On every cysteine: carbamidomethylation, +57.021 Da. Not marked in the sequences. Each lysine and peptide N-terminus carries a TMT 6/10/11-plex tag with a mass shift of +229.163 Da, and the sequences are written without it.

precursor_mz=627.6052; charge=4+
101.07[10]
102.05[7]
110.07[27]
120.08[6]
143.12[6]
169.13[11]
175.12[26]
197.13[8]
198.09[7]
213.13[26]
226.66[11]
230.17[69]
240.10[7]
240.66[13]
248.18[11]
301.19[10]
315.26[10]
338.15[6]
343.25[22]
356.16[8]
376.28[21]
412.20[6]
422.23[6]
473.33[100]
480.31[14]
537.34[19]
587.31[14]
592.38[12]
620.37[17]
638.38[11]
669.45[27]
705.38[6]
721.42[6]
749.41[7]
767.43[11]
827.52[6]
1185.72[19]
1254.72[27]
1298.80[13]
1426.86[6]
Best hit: IHGTEEGQQILKQPVSER (99%)
Elemental formula: C103[13C]8H185N29[15N]2O34
Calculated monoisotopic mass: 2506.3909 Da
Mass error: +0.3 ppm
Matched intensity: 49%
Backbone bonds with an ion: 10 of 17
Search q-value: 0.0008
Source protein: Nuclear mitotic apparatus protein 1 (NUMA1, Q14980)
Species: Homo sapiens
Precursor neutral mass: 2506.392 Da
Order not shown by the fragments: E6-Q8, L11-Q13, P14-E17
Peak annotations:
imm Q 101.07
imm E 102.05
imm H 110.07
y1 175.12
whole tag 230.17
b2++ 240.66
a1 315.26
b1 343.25
b2 480.31
b3 537.34
y5 587.31
b4-H2O 620.37
b4 638.38
b5-H2O 749.41
b5 767.43
y8 1185.72
y9 1298.80
y10 1426.86

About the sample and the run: The sample material stems from Homo sapiens. Conditions of this sample: material: esophageal biopsy; multiplexed: Barrett's esophagus, paired adjacent normal and non-Barrett's control biopsies. The protease here was trypsin. The mass spectrometer used for acquisition was Q Exactive HF-X. Note that fragments of known charge are reported as if singly charged.